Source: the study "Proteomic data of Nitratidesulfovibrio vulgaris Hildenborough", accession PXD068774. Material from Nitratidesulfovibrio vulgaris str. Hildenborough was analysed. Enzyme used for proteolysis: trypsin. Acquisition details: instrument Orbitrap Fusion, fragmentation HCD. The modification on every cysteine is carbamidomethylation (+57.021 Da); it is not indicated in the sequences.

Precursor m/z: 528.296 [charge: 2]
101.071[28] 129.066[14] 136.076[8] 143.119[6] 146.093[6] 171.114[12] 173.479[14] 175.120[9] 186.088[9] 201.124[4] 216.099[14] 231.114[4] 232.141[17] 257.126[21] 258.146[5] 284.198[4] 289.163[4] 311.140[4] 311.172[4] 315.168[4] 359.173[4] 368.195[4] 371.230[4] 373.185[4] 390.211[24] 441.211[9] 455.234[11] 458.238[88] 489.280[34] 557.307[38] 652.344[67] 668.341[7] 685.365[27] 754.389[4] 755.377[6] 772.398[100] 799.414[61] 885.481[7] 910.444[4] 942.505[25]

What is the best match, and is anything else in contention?
LGISQVPEGR (prob. 99%)

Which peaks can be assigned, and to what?
* 175.120 = y1
* 232.141 = y2
* 458.238 = y4
* 557.307 = y5
* 685.365 = y6
* 772.398 = y7
* 885.481 = y8
* 942.505 = y9
* 171.114 = b2
* 284.198 = b3
* 371.230 = b4
* 441.211 = y4-NH3
* 668.341 = y6-NH3
* 754.389 = y7-H2O
* 755.377 = y7-NH3
* 143.119 = a2
* 201.124 = internal IS
* 216.099 = internal SQ
* 258.146 = internal GIS
* 315.168 = internal SQV
* 101.071 = imm Q
Likely co-fragmented peptide: AGQFYVTNR/2 at m/z 528.27, with b2 129.066, b3 257.126, y2 289.163, y3 390.211, y4 489.280, y5 652.344, y6 799.414